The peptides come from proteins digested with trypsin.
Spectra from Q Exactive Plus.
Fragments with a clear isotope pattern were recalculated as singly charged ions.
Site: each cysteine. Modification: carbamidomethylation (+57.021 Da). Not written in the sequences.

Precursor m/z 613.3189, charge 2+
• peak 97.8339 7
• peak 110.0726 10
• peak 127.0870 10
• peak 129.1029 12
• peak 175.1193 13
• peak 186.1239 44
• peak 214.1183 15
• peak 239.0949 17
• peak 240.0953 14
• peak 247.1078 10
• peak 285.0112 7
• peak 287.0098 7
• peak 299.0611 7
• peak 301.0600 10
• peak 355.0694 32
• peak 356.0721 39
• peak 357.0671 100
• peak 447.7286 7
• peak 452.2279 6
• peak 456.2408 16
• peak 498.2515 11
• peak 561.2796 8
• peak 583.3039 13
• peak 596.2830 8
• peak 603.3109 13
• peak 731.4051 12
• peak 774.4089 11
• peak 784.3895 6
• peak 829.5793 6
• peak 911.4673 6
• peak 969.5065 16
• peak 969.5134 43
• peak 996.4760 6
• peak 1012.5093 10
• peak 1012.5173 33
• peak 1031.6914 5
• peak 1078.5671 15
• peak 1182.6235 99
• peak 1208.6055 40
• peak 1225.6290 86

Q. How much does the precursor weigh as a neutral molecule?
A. 1224.623 Da, calculated as (m/z − 1.00728) × 2.

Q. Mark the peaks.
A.
175.12 → y1 +R
603.31 → y5
774.41 → y6 +K(carb)
911.47 → y7 +H
456.24 → y7++
1012.52 → y8 +T
214.12 → b2 +NV
452.23 → b4 +TH
447.73 → y7-NH3++
498.25 → y8-NH3++
186.12 → a2
1225.63 → precursor
110.07 → imm(H)

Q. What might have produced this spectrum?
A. NVTHK(carb)DEAIR [fairly confident]

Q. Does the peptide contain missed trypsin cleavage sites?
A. No.